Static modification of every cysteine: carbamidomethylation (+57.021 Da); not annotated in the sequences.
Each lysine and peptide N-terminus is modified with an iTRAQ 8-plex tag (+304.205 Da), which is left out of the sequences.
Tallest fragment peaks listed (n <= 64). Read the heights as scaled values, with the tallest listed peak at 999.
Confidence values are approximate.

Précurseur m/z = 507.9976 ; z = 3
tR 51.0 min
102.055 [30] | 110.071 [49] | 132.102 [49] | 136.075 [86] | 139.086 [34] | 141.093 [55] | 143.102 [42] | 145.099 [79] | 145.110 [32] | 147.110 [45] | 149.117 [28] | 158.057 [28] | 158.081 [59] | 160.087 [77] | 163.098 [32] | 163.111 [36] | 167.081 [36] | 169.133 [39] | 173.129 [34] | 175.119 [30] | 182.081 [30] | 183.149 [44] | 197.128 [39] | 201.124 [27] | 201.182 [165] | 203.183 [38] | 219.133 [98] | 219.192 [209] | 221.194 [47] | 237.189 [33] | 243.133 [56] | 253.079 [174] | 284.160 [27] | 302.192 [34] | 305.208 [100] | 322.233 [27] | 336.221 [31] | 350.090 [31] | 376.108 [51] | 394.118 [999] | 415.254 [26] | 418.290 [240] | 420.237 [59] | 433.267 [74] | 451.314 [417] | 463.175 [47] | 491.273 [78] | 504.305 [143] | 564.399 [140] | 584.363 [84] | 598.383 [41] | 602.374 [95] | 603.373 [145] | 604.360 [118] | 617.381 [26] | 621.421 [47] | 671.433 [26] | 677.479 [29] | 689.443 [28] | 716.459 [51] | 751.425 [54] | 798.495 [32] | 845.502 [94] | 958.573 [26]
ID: QAVLELLK
Confidence: 99%
Alternative assignments: none
Elemental formula: C56[13C]14H124N16[15N]2O18
Monoisotopic mass: 1520.9751 Da
Precursor error: -2.7 ppm
Share of listed intensity explained: 24%
Backbone bonds with an ion: 7 of 7
Measured neutral mass: 1520.971 Da
Residues whose order the peaks leave open: none
Fragment matches: 451.31 = y1; 564.40 = y2; 677.48 = y3; 433.27 = b1; 504.31 = b2; 603.37 = b3; 716.46 = b4; 845.50 = b5; 958.57 = b6; 102.06 = immonium E; 305.21 = cleaved tag

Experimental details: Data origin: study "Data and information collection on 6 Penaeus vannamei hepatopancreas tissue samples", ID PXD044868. The sample was taken from Penaeus vannamei. Cleavage enzyme: trypsin. The spectra were recorded on Q Exactive HF.